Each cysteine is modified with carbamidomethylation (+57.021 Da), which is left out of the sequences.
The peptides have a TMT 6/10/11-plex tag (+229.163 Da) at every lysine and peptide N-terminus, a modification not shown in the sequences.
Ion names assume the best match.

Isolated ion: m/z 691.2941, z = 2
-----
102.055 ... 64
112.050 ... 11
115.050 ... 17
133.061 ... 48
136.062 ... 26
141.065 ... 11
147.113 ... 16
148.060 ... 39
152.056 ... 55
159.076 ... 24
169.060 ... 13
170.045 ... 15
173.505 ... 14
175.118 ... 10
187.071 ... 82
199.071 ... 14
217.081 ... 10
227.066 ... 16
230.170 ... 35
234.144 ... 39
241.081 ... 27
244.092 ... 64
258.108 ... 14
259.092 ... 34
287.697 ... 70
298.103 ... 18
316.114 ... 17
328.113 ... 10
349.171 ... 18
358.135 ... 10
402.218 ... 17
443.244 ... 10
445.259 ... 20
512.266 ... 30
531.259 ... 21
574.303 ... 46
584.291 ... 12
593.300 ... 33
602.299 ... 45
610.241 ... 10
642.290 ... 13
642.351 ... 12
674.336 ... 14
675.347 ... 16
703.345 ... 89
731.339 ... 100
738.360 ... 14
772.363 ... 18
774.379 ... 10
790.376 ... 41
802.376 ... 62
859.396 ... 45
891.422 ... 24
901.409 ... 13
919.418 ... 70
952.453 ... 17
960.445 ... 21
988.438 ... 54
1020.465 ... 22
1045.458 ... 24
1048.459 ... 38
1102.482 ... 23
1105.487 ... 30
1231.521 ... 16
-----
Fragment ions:
- 148.060: y(1)
- 445.259: b(2)
- 574.303: b(3)
- 703.345: b(4)
- 790.376: b(5)
- 919.418: b(6)
- 1048.459: b(7)
- 1105.487: b(8)
- 259.092: y(2)-H2O
- 316.114: y(3)-H2O
- 772.363: b(5)-H2O
- 901.409: b(6)-H2O
- 675.347: a(4)
- 891.422: a(6)
- 1020.465: a(7)
- 102.055: imm(E)
- 230.170: cleaved tag
Candidates, best first:
1) SQEESEEGEE | 0.99
Calculated mass: 1380.5732 Da
Error: +0.4 ppm
Explained intensity: 33%
Protein match: Secretogranin-1 (CHGB, P05060)
Measured neutral mass: 1380.574 Da
Cleavage: one end was not made by the enzyme

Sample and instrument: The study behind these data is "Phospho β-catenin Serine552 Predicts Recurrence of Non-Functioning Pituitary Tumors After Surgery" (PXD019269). Source organism: Homo sapiens. Sample details: material: pituitary tumour tissue; clinical group: non-functioning pituitary tumour; extract: TiO2 phosphopeptide enrichment; tmt channels: non-invasive/non-recurrent (126), invasive (127, 129), recurrent (130); fraction: bRPLC fraction 5. Cleaved with trypsin. Spectra from LTQ Orbitrap, fragmentation method HCD.